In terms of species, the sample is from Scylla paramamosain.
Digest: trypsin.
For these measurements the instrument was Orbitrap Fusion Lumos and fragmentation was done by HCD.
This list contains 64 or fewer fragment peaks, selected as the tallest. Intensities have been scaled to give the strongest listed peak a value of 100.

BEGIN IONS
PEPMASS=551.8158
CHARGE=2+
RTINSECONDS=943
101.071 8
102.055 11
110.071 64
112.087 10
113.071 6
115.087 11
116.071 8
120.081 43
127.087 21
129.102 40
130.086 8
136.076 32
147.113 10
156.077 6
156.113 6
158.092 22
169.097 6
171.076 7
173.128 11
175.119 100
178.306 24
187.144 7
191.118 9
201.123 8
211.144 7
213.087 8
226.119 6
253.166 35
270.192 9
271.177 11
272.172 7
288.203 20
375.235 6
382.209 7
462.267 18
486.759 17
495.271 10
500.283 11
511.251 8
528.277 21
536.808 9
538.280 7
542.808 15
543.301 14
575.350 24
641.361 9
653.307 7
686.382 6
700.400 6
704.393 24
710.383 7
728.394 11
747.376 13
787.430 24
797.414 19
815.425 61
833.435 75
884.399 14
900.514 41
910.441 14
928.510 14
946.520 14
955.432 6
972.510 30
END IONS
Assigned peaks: 102.055: E immonium, 112.087: R-NH3 immonium, 158.092: y1-NH3, 173.128: int IS-CO, 175.119: y1, 201.123: int IS, 253.166: b2-NH3, 270.192: b2, 271.177: y2-NH3, 288.203: y2, 375.235: y3, 382.209: b3-NH3, 462.267: y4, 486.759: y8-NH3++, 495.271: y8++, 500.283: a4, 511.251: b4-NH3, 528.277: b4, 542.808: precursor-H2O++, 543.301: precursor-NH3++, 575.350: y5, 641.361: b5, 686.382: y6-H2O, 700.400: a6, 704.393: y6, 710.383: b6-H2O, 728.394: b6, 787.430: a7, 797.414: b7-H2O, 815.425: b7, 833.435: y7, 900.514: a8, 928.510: b8, 972.510: y8-NH3
Peptide: LREEISSLR - high
Backbone bonds with an ion: 8 of 8
Species: Scylla paramamosain